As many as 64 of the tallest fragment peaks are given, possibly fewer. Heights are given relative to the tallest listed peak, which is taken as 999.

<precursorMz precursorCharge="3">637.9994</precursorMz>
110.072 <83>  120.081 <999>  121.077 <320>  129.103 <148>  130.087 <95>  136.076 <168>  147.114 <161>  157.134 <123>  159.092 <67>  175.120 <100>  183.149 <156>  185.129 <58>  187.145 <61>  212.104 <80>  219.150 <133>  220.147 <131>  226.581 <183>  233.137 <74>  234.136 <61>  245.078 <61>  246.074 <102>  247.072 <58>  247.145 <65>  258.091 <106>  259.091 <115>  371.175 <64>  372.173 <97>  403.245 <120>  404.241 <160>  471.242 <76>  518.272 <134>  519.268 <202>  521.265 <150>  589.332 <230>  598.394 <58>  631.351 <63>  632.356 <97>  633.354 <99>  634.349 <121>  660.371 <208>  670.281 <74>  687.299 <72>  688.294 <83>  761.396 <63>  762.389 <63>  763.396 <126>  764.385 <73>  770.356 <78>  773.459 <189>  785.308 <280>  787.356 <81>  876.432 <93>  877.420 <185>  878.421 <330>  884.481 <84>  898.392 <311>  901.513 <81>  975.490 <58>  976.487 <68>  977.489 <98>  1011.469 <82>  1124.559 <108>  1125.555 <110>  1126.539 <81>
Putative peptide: GGPISYADIIQLAGQSAVK with an aluminium ion in place of three protons (+23.958 Da); the site is not settled (40%)
Neutral mass: 1910.976 Da
Annotated peaks: y1-H2O (129.103) | y1-NH3 (130.087) | imm Y (136.076) | y1 (147.114) | b3 (212.104) | y6 (589.332) | y7 (660.371) | y8 (773.459) | b8 (785.308) | y9-NH3 (884.481) | b9 (898.392) | y9 (901.513) | b10 (1011.469)

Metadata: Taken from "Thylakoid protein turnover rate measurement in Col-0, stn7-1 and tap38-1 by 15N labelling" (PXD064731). The sample under study is from Arabidopsis thaliana. Sample conditions: strain: Col-0; genotype: wild type; treatment: 15N metabolic labelling. Protein cleavage by trypsin. Mass spectrometer: Orbitrap Exploris 240. Fragmentation method: HCD.